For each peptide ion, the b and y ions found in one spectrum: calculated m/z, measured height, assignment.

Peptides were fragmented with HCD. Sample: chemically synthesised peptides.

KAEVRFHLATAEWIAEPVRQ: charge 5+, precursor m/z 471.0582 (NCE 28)
147.076 10 y1
250.153 23 y4^2
303.178 6 y2
385.221 4 b10^3
402.246 6 y3
451.914 5 b12^3
491.285 3 b8^2
499.299 79 y4
513.940 9 b13^3
526.804 7 b9^2
577.327 7 b10^2
612.846 15 b11^2
628.341 17 y5
677.367 100 b12^2
699.378 29 y6
770.407 30 b13^2
826.949 4 b14^2

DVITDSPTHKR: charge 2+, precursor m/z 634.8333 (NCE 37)
175.119 30 y1
215.103 55 b2
303.214 7 y2
328.187 9 b3
363.206 12 y6^2
471.244 15 y8^2
527.786 11 y9^2
638.373 36 y5
725.405 91 y6
840.432 49 y7
941.480 100 y8
1054.564 36 y9

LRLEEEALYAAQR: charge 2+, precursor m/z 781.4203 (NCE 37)
175.119 100 y1
270.192 37 b2
303.178 13 y2
374.215 16 y3
383.277 5 b3
385.706 3 b6^2
421.224 12 b7^2
445.252 25 y4
477.766 6 b8^2
512.319 26 b4
559.298 4 b9^2
594.817 2 b10^2
608.315 40 y5
641.362 22 b5
721.399 31 y6
724.878 18 y12^2
770.404 35 b6
792.436 66 y7
841.441 53 b7
921.479 53 y8
954.525 88 b8
1050.521 69 y9
1117.589 42 b9
1179.564 49 y10
1188.626 33 b10
1259.663 28 b11
1292.648 80 y11
1387.722 19 b12

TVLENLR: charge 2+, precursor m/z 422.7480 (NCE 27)
175.119 2 y1
201.123 21 b2
288.203 1 y2
314.207 1 b3
322.690 3 y5^2
372.224 1 y6^2
402.246 8 y3
443.250 1 b4
531.289 18 y4
644.373 100 y5
743.441 3 y6

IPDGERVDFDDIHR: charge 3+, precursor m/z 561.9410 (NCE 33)
175.119 15 y1
211.144 3 b2
213.135 1 y3^2
270.648 1 y4^2
312.178 3 y2
401.696 1 y6^2
425.262 16 y3
540.289 11 y4
586.794 4 y9^2
655.316 4 y5
679.826 61 y11^2
737.339 80 y12^2
785.866 100 y13^2
802.384 7 y6
917.411 3 y7
1016.480 2 y8
1259.554 2 b11